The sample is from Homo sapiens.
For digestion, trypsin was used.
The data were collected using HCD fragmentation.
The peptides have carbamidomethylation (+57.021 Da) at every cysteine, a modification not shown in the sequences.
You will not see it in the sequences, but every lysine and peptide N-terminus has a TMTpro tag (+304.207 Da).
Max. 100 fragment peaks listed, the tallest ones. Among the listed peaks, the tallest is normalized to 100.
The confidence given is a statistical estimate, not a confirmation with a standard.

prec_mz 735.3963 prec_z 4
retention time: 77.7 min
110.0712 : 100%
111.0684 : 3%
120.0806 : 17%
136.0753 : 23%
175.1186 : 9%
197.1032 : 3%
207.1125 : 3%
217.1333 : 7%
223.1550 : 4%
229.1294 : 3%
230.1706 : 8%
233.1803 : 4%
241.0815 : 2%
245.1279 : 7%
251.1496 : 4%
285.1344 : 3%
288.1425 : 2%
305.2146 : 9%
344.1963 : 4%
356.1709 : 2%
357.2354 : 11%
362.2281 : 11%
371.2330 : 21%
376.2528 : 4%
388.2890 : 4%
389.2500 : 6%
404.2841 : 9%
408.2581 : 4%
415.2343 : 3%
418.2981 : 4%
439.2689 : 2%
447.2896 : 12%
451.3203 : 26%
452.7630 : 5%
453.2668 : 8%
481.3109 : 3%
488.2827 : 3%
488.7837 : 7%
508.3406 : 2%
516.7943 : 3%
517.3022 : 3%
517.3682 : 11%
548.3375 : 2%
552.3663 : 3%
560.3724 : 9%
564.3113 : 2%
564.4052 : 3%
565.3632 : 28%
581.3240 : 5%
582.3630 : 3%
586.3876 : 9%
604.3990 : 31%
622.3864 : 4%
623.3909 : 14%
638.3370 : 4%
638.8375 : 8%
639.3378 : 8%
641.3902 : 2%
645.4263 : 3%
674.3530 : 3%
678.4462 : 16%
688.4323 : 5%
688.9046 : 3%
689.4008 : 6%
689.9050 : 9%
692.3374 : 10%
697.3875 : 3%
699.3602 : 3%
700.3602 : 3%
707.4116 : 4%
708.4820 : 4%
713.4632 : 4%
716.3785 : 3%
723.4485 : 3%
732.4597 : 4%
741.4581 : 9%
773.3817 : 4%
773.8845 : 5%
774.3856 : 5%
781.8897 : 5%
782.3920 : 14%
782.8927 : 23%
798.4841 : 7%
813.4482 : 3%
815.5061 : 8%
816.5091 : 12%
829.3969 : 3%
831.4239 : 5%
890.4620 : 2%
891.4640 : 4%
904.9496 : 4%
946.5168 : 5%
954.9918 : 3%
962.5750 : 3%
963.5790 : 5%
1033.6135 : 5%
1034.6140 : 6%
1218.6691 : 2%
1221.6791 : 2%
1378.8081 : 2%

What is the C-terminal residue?
K = lysine.

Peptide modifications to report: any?
No reportable modification.

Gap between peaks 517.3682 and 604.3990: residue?
Gap: 87.0308 | Match: serine (S) | Residue mass: 87.0320

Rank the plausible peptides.
VISHYAGQDATDPFVAFHINK
Assignment confidence: near certain, 99%

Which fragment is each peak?
  110.0712 imm H
  120.0806 imm F
  136.0753 imm Y
  217.1333 PF-CO internal
  223.1550 HI-CO internal
  245.1279 PF internal
  251.1496 HI internal
  285.1344 FH internal
  305.2146 tag ion
  344.1963 PFV internal
  356.1709 AFH internal
  362.2281 b4-H2O 2+
  371.2330 b4 2+
  404.2841 b1
  408.2581 y4 2+
  415.2343 PFVA internal
  451.3203 y1
  452.7630 b5 2+
  488.2827 b6 2+
  516.7943 b7 2+
  517.3682 b2
  548.3375 y2-NH3
  565.3632 y2
  586.3876 b3-H2O
  604.3990 b3
  638.3370 b9 2+
  678.4462 y3
  688.9046 y9 2+
  699.3602 PFVAFH internal
  713.4632 a4
  723.4485 b4-H2O
  741.4581 b4
  773.3817 b12-NH3 2+
  773.8845 b12-NH3 2+ M+1
  774.3856 b12-NH3 2+ M+2
  781.8897 b12 2+
  798.4841 y4-NH3
  815.5061 y4
  962.5750 y5
  1033.6135 y6
  1034.6140 y6 M+1

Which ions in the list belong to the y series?
y1, y2, y3, y4, y5, y6 and y9.

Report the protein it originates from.
Acyl-CoA (8-3)-desaturase (FADS1, O60427), residues 58 to 78.

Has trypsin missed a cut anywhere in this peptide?
None present.